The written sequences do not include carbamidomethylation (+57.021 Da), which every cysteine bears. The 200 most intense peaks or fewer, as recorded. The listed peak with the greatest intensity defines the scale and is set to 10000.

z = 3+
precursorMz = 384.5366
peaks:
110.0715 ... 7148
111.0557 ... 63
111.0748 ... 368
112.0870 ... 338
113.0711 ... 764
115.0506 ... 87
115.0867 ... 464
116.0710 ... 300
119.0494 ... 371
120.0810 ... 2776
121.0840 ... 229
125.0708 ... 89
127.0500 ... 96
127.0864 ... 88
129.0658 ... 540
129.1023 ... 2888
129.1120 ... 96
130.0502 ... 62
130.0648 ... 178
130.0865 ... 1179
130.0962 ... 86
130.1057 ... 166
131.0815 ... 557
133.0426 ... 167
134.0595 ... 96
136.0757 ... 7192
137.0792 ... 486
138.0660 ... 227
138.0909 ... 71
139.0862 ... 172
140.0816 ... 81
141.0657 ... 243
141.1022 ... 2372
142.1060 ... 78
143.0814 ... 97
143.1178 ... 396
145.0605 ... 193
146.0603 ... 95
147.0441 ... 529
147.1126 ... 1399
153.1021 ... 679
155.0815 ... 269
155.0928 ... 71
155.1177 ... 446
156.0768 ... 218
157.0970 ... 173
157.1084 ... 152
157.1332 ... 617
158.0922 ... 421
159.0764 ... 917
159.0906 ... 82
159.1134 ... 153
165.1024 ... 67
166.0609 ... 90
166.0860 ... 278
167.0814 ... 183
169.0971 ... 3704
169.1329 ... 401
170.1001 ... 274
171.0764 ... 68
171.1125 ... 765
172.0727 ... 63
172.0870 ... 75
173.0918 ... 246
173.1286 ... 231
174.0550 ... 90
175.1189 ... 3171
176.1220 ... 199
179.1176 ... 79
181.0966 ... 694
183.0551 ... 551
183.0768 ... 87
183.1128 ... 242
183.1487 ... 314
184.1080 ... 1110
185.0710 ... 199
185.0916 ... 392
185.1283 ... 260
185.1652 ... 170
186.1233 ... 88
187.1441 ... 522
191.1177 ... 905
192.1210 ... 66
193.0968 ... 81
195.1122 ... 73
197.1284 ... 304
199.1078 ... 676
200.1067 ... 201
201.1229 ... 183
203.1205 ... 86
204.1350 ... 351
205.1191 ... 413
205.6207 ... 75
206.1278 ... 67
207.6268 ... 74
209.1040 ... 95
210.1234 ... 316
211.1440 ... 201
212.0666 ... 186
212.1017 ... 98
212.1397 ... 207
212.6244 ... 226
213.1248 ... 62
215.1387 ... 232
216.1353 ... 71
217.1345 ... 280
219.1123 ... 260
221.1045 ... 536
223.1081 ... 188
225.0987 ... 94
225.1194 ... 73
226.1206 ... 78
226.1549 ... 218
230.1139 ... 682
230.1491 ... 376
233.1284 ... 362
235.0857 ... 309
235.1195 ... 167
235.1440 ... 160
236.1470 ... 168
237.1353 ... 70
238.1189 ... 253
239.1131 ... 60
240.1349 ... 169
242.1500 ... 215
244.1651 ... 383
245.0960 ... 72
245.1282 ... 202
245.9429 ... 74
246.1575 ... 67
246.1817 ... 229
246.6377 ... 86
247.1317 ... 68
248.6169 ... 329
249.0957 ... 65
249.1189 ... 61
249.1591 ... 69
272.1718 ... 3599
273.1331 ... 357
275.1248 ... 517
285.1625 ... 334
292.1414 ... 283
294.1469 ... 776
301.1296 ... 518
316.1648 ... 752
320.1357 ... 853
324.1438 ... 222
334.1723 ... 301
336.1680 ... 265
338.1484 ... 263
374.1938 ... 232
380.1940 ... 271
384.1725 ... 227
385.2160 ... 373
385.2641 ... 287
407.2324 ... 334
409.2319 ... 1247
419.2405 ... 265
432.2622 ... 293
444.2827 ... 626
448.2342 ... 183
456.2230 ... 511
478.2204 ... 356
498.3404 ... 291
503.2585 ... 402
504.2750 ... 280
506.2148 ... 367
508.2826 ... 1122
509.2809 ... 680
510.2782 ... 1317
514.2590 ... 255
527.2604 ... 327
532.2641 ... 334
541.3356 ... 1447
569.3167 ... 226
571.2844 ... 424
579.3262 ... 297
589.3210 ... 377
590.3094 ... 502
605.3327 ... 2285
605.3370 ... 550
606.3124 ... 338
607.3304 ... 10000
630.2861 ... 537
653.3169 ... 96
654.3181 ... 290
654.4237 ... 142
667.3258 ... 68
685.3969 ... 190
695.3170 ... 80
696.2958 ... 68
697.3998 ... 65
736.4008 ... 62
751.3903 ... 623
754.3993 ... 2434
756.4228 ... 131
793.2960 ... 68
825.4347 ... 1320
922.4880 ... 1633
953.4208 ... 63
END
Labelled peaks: 175.1189 y1, 272.1718 y2, 409.2319 y3, 205.1191 y3^2, 510.2782 y4, 607.3304 y5, 754.3993 y6, 825.4347 y7, 922.4880 y8, 129.0658 b2, 230.1139 b3, 157.1084 y1-18, 158.0922 y1-17, 246.6377 y4-18^2, 247.1317 y4-17^2, 589.3210 y5-18, 590.3094 y5-17, 532.2641 y10-17^2, 111.0557 b2-18, 212.1017 b3-18, 380.1940 b5-18, 527.2604 b6-18, 131.0815 internal-GT-28, 141.0657 internal-GT-18, 141.1022 internal-PA-28, 159.0764 internal-GT, 169.0971 internal-PA, 171.1125 internal-TP-28, 181.0966 internal-TP-18, 191.1177 internal-AF-28, 199.1078 internal-TP, 217.1345 internal-FP-28, 219.1123 internal-AF, 221.1045 internal-TH-18, 235.1195 internal-HP, 239.1131 internal-TH, 245.1282 internal-FP, 316.1648 internal-PAF, 336.1680 internal-PTH, 110.0715 imm H, 112.0870 imm R-17, 120.0810 imm F, 129.1120 imm R, 111.0748 imm H iso1, 121.0840 imm F iso1, 142.1060 internal-PA-28 iso1, 170.1001 internal-PA iso1, 176.1220 y1 iso1, 192.1210 internal-AF-28 iso1, 205.6207 y3^2 iso1
Peptide call: AGTPAFPTHPR 99%
Modified residues: none; Calculated mass: 1150.5883 Da; Mass error: -0.3 ppm; Precursor neutral mass: 1150.588 Da

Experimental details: Organisms in this study: Spodoptera frugiperda and Trichoplusia ni. Sample conditions: strain: Sf21; material: cells; extract: tryptic peptides, high pH reversed-phase prefractionated; method: MaxQuant Andromeda peak list, HCD FTMS. The protease here was trypsin. Processing: isotope clusters collapsed and converted to charge 1; other peaks left as measured.